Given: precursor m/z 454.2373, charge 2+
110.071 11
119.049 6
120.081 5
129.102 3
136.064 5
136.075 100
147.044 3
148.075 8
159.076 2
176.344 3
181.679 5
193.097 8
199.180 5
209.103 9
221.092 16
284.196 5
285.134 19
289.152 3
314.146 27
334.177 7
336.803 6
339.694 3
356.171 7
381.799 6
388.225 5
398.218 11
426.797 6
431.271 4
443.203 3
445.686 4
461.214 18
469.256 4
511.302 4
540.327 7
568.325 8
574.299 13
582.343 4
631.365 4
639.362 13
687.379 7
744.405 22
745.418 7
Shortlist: {"YGLIFHAS": 0.99}
Mods: none | Formula: C44H62N10O11 | Error: +0.1 ppm | Backbone bonds with an ion: 5 of 7 | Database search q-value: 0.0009 | Stretches of unproven order: H6-S8
Peak assignments: 314.146 = y3 | 461.214 = y4 | 574.299 = y5 | 687.379 = y6 | 744.405 = y7 | 221.092 = b2 | 334.177 = b3 | 159.076 = y2-H2O | 443.203 = y4-H2O | 193.097 = a2 | 209.103 = internal-HA | 284.196 = internal-GLI | 285.134 = internal-FH | 356.171 = internal-FHA | 398.218 = internal-IFH | 469.256 = internal-IFHA | 511.302 = internal-LIFH | 110.071 = immonium H | 120.081 = immonium F | 136.075 = immonium Y

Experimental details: The analysed material came from Arabidopsis thaliana. The study asks whether the stress granule protein TSN acts as a scaffold for stress granule composition in Arabidopsis. GFP-RBP47 protein complexes were immunoprecipitated from leaves of wild-type and tsn1 tsn2 double knockout plants under normal (23°C) or heat stress (39°C, 60 min) conditions. Free-GFP plants were the control, with two biological replicates. Leaf extracts immunoprecipitated with anti-GFP magnetic beads (µMACS), on-bead trypsin digestion, stage-tip desalting; nanoLC C18 (Waters BEH, 25 cm) on Orbitrap Eclipse, DDA HCD, label-free iBAQ quantification in MaxQuant. Digestion of the proteins employed trypsin.